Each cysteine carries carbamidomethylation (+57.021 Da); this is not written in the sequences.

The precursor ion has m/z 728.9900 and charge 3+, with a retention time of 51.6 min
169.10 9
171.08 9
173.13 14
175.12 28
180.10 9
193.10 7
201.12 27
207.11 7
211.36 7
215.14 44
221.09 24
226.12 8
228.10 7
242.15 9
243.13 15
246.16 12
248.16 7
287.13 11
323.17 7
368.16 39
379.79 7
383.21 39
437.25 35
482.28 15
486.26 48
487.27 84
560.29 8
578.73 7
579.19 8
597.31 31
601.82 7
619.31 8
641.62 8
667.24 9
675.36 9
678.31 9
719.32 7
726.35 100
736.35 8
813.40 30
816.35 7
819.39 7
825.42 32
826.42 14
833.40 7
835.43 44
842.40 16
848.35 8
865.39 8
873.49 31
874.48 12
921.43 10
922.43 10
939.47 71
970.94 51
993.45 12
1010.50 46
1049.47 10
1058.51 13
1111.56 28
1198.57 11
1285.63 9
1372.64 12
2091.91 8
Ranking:
- YGFSNDGASSSTANVEDVHAR with an M+1 precursor (good, 90%)
PTMs: none; Molecular formula: C90H134N28O36; Calculated monoisotopic mass: 2182.9516 Da; Order not shown by the fragments: Y1-G2, N5-A8
Marked peaks: 175.12 [y1], 193.10 [a2], 221.09 [b2], 246.16 [y2], 287.13 [int TAN], 368.16 [b3], 383.21 [y3], 482.28 [y4], 597.31 [y5], 667.24 [b6-NH3], 678.31 [y13-NH3++], 726.35 [y6], 825.42 [y7], 865.39 [y17++], 922.43 [y8-NH3], 939.47 [y8], 1010.50 [y9], 1111.56 [y10], 1198.57 [y11], 1285.63 [y12], 1372.64 [y13]

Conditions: The sample is from Homo sapiens. The sample: material: cultured cells; medium: RPMI 1640 with 10% fetal calf serum. Fragmentation was carried out by HCD.